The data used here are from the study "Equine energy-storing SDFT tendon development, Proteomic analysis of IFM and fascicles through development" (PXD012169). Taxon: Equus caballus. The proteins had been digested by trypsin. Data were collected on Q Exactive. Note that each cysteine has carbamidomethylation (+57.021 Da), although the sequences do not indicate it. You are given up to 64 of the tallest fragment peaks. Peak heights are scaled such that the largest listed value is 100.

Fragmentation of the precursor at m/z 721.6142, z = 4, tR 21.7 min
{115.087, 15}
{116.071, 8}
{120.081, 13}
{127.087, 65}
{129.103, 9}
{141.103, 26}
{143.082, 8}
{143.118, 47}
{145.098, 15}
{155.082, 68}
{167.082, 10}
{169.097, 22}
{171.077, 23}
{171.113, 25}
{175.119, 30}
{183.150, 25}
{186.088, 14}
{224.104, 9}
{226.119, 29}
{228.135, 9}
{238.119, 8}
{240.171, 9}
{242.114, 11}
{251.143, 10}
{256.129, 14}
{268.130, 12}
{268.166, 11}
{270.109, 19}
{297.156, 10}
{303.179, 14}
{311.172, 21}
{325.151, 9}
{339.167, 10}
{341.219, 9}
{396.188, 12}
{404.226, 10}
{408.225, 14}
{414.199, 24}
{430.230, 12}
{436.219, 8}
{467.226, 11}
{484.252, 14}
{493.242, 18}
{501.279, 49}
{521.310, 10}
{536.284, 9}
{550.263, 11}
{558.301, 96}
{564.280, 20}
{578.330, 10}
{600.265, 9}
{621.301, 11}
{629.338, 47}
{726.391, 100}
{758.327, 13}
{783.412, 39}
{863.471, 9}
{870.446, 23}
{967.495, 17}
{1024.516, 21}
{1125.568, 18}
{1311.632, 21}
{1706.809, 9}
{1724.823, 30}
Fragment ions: y1 +R at 175.12, y3 +GA at 303.18, y4 +T at 404.23, y5 +P at 501.28, y5++ at 251.14, y6 +G at 558.30, y7 +A at 629.34, y8 +P at 726.39, y9 +G at 783.41, y10 +S at 870.45, y11 +P at 967.50, y11++ at 484.25, y12 +G at 1024.52, y13 +T at 1125.57, y15 +GE at 1311.63, y19 at 1724.82, b2 +GL at 171.11, b10 at 863.47, y19-H2O at 1706.81, b4-H2O at 311.17, b5-H2O at 408.23, b6-H2O at 521.31, b7-H2O at 578.33, a2 at 143.12, internal-GP-CO at 127.09, internal-PA-CO at 141.10, internal-P[Oxidation]G-CO at 143.08, internal-GP at 155.08, internal-PA at 169.10, internal-P[Oxidation]G at 171.08, internal-GPA at 226.12, internal-TGP-H2O at 238.12, internal-GAP[Oxidation] at 242.11, internal-TGP at 256.13, internal-GPP[Oxidation] at 268.13, internal-GPI at 268.17, internal-PAGA at 297.16, internal-GPP[Oxidation]G at 325.15, internal-P[Oxidation]GPA at 339.17, internal-P[Oxidation]GPAG at 396.19, internal-P[Oxidation]GDK at 414.20, internal-PP[Oxidation]GPA at 436.22, internal-P[Oxidation]GPAGA at 467.23, internal-PP[Oxidation]GPAG at 493.24, internal-P[Oxidation]GDKGE at 600.27
Peptide: GLTGPIGPP[Oxidation]GPAGAP[Oxidation]GDKGETGPSGPAGPTGAR
Est. probability: 0.35
Lower-ranked matches: none of these [0.65]
Observed mass: 2882.428 Da